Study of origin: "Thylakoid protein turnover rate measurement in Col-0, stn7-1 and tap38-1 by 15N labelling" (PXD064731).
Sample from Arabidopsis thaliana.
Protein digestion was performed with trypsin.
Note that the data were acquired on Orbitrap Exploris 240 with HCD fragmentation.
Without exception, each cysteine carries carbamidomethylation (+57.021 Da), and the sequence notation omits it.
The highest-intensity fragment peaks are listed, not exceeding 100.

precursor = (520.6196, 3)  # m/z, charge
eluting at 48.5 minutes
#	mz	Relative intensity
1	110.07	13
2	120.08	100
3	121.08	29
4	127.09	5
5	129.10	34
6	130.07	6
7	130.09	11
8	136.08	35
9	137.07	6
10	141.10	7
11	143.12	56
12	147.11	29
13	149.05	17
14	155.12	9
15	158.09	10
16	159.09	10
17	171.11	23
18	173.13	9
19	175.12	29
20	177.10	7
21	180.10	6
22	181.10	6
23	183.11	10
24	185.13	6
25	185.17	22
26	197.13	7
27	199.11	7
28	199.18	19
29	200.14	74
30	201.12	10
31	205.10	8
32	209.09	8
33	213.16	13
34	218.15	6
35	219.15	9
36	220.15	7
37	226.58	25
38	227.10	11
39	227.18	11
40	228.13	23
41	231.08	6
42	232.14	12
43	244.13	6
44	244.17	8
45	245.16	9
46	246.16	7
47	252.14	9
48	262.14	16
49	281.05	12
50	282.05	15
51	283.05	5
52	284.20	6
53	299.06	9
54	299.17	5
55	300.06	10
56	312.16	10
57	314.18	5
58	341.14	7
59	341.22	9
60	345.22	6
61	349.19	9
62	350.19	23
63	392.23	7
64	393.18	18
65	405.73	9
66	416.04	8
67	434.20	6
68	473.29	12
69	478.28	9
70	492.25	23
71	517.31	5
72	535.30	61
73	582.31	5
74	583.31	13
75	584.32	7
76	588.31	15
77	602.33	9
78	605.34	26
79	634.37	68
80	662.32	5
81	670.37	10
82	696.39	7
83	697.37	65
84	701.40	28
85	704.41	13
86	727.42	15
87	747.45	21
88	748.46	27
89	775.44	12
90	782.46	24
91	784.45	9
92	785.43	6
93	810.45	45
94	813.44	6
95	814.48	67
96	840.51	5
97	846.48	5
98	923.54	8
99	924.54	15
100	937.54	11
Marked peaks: 129.10 y1-18 | 130.09 y1-17 | 143.12 a2 | 147.11 y1 | 171.11 b2 | 262.14 y2 | 299.17 b3 | 393.18 y3 | 492.25 y4 | 588.31 y5-17 | 605.34 y5 | 697.37 b8-17 | 704.41 y6 | 775.44 y7 | 785.43 b9 | 846.48 y8
Ranking:
1. AVQSGLGTAAVIVMDK	99%
Chemical formula: C67H118N18O22S | Monoisotopic mass: 1558.8389 Da | Error: -1.2 ppm | Explained intensity: 22% | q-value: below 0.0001 | Source protein: NADH dehydrogenase [ubiquinone] flavoprotein 1, mitochondrial (At5g08530, Q9FNN5) | Residues: 367-382 | Taxon: Arabidopsis thaliana | Observed mass: 1558.837 Da
Probable second peptide in the scan: TRVPENIIVGFVGR [z=3] - 175.12 y1 | 232.14 y2 | 478.28 y4 | 535.30 y5 | 634.37 y6 | 747.45 y7 | 810.45 b7 | 923.54 b8